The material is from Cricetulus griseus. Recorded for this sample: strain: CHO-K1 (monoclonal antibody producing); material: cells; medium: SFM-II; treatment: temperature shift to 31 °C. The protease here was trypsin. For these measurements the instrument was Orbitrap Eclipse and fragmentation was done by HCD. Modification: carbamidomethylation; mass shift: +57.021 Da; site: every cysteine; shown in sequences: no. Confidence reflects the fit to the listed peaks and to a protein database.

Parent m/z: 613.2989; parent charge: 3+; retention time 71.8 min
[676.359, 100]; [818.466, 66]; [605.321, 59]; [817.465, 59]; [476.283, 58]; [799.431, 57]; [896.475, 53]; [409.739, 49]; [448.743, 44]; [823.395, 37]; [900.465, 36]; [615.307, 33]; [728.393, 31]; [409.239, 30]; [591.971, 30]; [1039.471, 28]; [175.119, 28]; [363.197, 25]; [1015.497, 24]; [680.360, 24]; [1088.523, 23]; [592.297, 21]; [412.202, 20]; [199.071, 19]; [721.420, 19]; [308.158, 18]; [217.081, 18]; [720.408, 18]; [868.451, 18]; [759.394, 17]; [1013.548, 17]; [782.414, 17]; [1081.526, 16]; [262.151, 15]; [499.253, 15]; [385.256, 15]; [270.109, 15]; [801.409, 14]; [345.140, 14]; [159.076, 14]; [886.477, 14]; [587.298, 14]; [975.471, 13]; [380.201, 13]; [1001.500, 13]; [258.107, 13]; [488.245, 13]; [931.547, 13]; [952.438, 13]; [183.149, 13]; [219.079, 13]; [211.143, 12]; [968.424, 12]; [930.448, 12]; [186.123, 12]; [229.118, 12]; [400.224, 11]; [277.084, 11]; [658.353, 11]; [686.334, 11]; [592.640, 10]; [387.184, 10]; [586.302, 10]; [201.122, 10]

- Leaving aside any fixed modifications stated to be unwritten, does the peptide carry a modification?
  Yes, the peptide is modified: oxidation on M10.

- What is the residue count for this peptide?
  Its length is 16 residues.

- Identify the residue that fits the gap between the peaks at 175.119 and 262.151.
  Gap 87.032: serine (S), residue mass 87.032.

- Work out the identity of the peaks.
  175.119: y1 | 262.151: y2 | 363.197: y3 | 476.283: y4 | 605.321: y5 | 676.359: y6 | 823.395: y7 | 412.202: y7²⁺ | 952.438: y8 | 1039.471: y9 | 615.307: b5 | 308.158: b5²⁺ | 728.393: b6 | 799.431: b7 | 400.224: b7²⁺ | 1015.497: b9 | 658.353: y6-H2O | 759.394: y7-CH4SO | 380.201: y7-CH4SO²⁺ | 975.471: y9-CH4SO | 782.414: b7-NH3 | 868.451: b8-H2O | 499.253: b9-H2O²⁺ | 591.971: precursor-CH4SO³⁺ | 159.076: internal AS | 199.071: internal SE-H2O | 217.081: internal SE | 219.079: internal M[Oxidation]A | 258.107: internal QE | 277.084: internal EM[Oxidation]

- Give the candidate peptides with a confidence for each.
  #1 KTQEQLASEM[Oxidation]AELTSR	confident, 99%